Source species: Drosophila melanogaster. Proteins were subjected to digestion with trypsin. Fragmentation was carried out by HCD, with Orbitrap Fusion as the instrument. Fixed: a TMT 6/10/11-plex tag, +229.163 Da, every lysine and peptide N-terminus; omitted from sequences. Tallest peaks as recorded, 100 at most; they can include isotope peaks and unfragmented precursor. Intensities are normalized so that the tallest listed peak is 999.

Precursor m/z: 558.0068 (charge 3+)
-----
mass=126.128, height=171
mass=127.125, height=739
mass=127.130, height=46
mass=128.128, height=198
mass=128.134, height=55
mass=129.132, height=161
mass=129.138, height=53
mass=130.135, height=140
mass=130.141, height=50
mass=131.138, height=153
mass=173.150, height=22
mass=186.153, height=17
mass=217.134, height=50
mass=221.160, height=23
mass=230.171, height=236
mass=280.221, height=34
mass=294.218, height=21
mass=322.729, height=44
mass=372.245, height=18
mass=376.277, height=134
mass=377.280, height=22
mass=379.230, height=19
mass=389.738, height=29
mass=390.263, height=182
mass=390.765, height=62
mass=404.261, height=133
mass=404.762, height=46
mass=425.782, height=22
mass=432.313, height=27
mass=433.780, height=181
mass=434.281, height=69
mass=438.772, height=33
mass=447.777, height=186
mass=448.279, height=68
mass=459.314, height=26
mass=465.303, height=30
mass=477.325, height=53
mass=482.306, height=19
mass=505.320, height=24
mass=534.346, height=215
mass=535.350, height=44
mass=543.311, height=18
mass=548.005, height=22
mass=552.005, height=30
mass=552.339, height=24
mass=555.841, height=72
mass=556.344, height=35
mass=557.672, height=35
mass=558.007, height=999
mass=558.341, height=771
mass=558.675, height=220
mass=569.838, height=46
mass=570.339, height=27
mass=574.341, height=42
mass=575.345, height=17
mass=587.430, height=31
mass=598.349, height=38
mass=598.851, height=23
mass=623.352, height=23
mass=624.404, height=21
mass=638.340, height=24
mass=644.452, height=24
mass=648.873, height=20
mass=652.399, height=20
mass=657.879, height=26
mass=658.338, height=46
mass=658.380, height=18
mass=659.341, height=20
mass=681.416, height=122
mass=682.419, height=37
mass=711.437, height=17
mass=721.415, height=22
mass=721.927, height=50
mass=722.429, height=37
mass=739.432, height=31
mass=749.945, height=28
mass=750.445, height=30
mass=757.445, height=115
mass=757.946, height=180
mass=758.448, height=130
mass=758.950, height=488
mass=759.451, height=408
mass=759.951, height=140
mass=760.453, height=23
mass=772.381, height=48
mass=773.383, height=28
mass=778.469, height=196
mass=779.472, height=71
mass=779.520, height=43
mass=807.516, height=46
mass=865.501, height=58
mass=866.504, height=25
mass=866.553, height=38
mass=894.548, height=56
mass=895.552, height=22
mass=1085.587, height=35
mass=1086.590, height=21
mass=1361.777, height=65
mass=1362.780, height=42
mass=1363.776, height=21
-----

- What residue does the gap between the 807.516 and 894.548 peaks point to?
  The spacing comes out at 87.032. That corresponds to serine (S), residue mass 87.032.

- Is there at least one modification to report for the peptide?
  No modification to report.

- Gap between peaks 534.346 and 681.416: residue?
  Measured gap 147.070 versus residue mass 147.068: a match to phenylalanine (F).

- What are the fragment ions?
  y1 at 376.277, y2 at 477.325, y3 at 534.346, y4 at 681.416, y5 at 778.469, y5++ at 389.738, y6 at 865.501, y8 at 1085.587, b1 at 587.430, b1++ at 294.218, b2 at 644.452, b2++ at 322.729, b3 at 807.516, b3++ at 404.261, b4 at 894.548, b4++ at 447.777, b6++ at 569.838, b7++ at 598.349, b8++ at 648.873, y2-H2O at 459.314, b4-H2O++ at 438.772, a3 at 779.520, a4 at 866.553, p-H2O+++ at 552.005, p+++ at 558.007, tag ion at 230.171, reporter ion at 126.128, reporter ion at 127.125, reporter ion at 127.130, reporter ion at 128.128, reporter ion at 128.134, reporter ion at 129.132, reporter ion at 129.138, reporter ion at 130.135, reporter ion at 130.141, reporter ion at 131.138, y1 isotope at 377.280, b3++ isotope at 404.762, b4++ isotope at 448.279, y3 isotope at 535.350, p-H2O+++ isotope at 552.339, p+++ isotope at 558.341, p+++ 2nd isotope at 558.675, b6++ isotope at 570.339, b7++ isotope at 598.851, y4 isotope at 682.419, y5 isotope at 779.472, y6 isotope at 866.504, b4 isotope at 895.552, y8 isotope at 1086.590

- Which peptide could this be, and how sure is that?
  KGYSPFGTK [secure]

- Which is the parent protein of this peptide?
  Probable NADH dehydrogenase [ubiquinone] iron-sulfur protein 7, mitochondrial (ND-20, Q9VXK7), residues 55 to 63.

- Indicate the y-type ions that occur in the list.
  y1, y2, y3, y4, y5, y6 and y8.

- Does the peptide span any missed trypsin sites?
  Yes; the enzyme missed 1, after K1.

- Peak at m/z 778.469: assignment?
  m/z 778.469 is y5: the last 5 residues (PFGTK), charge 1+.